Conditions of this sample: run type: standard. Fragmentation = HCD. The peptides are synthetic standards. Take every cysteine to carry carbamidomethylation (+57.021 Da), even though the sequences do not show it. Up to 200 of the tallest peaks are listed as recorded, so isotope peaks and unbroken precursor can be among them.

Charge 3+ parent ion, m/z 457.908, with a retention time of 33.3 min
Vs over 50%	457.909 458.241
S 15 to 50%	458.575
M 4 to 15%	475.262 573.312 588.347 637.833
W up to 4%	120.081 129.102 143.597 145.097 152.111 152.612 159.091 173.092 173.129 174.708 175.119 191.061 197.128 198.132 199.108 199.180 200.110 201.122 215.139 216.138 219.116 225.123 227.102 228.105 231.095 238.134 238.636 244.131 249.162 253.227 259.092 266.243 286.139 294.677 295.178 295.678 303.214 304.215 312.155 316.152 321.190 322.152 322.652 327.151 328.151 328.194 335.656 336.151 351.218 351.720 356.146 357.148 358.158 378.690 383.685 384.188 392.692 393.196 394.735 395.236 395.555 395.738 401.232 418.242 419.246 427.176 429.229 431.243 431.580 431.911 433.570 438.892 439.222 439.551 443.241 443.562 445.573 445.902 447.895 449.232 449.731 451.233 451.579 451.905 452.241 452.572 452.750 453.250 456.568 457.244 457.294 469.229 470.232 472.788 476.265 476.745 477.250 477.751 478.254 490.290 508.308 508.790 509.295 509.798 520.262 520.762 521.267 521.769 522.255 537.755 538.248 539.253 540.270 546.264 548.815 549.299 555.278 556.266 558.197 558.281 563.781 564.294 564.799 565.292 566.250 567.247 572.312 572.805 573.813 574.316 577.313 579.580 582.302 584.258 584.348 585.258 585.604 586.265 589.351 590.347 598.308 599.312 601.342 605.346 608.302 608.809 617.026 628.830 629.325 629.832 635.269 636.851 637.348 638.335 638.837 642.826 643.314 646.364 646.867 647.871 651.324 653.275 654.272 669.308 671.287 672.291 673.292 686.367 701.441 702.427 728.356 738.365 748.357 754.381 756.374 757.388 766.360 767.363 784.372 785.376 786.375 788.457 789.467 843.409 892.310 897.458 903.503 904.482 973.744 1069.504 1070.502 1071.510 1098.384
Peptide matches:
* PEELDSLIGDKR - secure
Formula: C58H98N16O22 | Residues whose order the peaks leave open: none
Fragment ions:
457.909  precursor(3+)
458.241  precursor(3+) 13C
458.575  precursor(3+) 13C2
475.262  y4
573.312  y10(2+)
637.833  y11(2+)
588.347  y5
573.813  y10(2+) 13C
638.335  y11(2+) 13C
671.287  b6
294.677  y5(2+)
303.214  y2
784.372  b7
451.905  precursor-18(3+)
452.241  precursor-18(3+) 13C
394.735  y7(2+)
584.258  b5
227.102  b2
152.111  y2(2+)
476.265  y4 13C
766.360  b7-18
653.275  b6-18
508.790  y9(2+)
199.108  a2
589.351  y5 13C
628.830  y11-18(2+)
356.146  b3
785.376  b7 13C
638.837  y11(2+) 13C2
238.134  y4(2+)
295.178  y5(2+) 13C
1069.504  b10
672.291  b6 13C
629.325  y11-18(2+) 13C
395.236  y7(2+) 13C
509.295  y9(2+) 13C
574.316  y10(2+) 13C2
143.597  y2-17(2+)
585.258  b5 13C
469.229  b4
418.242  y3
756.374  a7
452.572  precursor-18(3+) 13C2
767.363  b7-18 13C
351.218  y6(2+)
1070.502  b10 13C
175.119  y1
304.215  y2 13C
654.272  b6-18 13C
788.457  y7
566.250  b5-18
443.241  y8-18(2+)
228.105  b2 13C
351.720  y6(2+) 13C
152.612  y2(2+) 13C
238.636  y4(2+) 13C
419.246  y3 13C
629.832  y11-18(2+) 13C2
259.092  EE internal
357.148  b3 13C
789.467  y7 13C
470.232  b4 13C
897.458  b8
673.292  b6 13C2
786.375  b7 13C2
509.798  y9(2+) 13C2
1071.510  b10 13C2
244.131  DK internal
295.678  y5(2+) 13C2
173.129  SL-28 internal
586.265  b5 13C2
201.122  SL internal
316.152  LDS internal
358.158  ELD internal
200.110  a2 13C
286.139  IGD internal
328.151  a3
231.095  EE-28 internal
395.738  y7(2+) 13C2